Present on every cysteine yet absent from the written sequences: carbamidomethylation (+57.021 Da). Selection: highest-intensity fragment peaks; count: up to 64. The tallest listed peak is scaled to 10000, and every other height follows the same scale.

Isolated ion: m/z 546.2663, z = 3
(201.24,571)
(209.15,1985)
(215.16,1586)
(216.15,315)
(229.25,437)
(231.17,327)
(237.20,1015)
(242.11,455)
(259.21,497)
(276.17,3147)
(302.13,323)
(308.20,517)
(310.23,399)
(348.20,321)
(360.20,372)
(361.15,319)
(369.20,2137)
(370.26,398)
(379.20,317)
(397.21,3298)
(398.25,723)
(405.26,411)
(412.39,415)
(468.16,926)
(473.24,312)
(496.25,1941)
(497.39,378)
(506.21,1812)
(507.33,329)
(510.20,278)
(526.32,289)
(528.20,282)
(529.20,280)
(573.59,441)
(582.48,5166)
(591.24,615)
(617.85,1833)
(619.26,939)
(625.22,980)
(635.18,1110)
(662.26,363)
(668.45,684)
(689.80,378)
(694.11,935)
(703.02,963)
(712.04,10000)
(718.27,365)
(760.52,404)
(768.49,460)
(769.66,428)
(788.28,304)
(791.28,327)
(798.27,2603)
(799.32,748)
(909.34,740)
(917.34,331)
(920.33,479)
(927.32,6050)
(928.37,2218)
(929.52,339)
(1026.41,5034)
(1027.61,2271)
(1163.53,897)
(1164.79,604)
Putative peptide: TISTAHVEYETETR - confident, 99%
Modified residues: none; Formula: C69H109N19O27; Theoretical neutral mass: 1635.7740 Da; Mass error: +1.9 ppm; Matched intensity: 64%; Bond coverage: 12 of 13; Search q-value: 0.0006; Source protein: Elongation factor Tu (tuf, P33166); Species: Bacillus subtilis; Observed mass: 1635.777 Da; Cleavage: one end was not made by the enzyme; Residues the ladder does not order: T13-R14
Assigned peaks: 215.16 b2, 276.17 y2, 302.13 b3, 405.26 y3, 506.21 y4, 507.33 y4 M+1, 582.48 y9^2, 617.85 y10^2, 635.18 y5, 668.45 y11^2, 703.02 y12-H2O^2, 712.04 y12^2, 768.49 y13^2, 798.27 y6, 799.32 y6 M+1, 909.34 y7-H2O, 927.32 y7, 928.37 y7 M+1, 1026.41 y8, 1027.61 y8 M+1, 1163.53 y9

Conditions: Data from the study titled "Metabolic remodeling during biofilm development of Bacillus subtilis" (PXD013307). The sample derives from Bacillus subtilis subsp. subtilis NCIB 3610 = ATCC 6051 = DSM 10. Recorded for this sample: strain: NCIB 3610; material: pellicle biofilm cells; time: 28 h. The protease used was trypsin. Fragmentation used: HCD. Low-resolution MS/MS; allow 0.5 m/z on fragment masses.